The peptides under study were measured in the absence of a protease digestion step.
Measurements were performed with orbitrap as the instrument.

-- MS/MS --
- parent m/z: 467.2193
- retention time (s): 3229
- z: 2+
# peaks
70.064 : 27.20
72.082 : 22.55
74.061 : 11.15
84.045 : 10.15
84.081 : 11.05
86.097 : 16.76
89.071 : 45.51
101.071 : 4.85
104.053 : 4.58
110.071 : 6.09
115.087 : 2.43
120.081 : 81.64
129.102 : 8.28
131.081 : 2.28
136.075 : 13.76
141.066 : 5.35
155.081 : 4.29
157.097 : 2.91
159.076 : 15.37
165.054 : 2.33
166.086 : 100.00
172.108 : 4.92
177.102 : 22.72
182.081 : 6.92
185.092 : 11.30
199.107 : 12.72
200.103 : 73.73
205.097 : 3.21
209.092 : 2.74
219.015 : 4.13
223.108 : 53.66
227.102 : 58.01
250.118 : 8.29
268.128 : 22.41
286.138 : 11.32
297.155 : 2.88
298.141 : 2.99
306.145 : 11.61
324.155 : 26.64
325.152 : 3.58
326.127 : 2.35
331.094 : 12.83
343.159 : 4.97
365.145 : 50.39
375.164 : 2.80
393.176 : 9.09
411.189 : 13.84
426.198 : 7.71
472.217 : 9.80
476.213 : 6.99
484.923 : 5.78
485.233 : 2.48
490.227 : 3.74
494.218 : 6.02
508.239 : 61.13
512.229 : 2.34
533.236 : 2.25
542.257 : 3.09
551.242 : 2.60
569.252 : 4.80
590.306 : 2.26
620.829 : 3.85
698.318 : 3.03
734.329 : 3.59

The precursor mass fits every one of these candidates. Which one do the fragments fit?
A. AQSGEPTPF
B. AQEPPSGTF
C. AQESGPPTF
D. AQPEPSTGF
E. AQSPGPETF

D fits best.

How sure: secure, 99%
Annotated peaks: y1 166.086; Imm-F 120.081; b2 200.103; y5 508.239; internal PE 227.102; y2 223.108; Imm-P 70.064; y3 324.155; internal PST-H2O 268.128; internal TG 159.076; y4 411.189; internal PE-CO 199.107; y3-H2O 306.145; internal PST 286.138; internal PS 185.092; Imm-T 74.061; Imm-E-H2O 84.045; y4-H2O 393.176; b4 426.198; internal TG-H2O 141.066; internal PSTG 343.159; a2 172.108; Imm-Q 101.071; internal PEPSTG 569.252; y5-H2O 490.227; y7 734.329; y2-H2O 205.097; internal PS-CO 157.097; b3 297.155; internal PE-H2O 209.092; internal TG-CO 131.081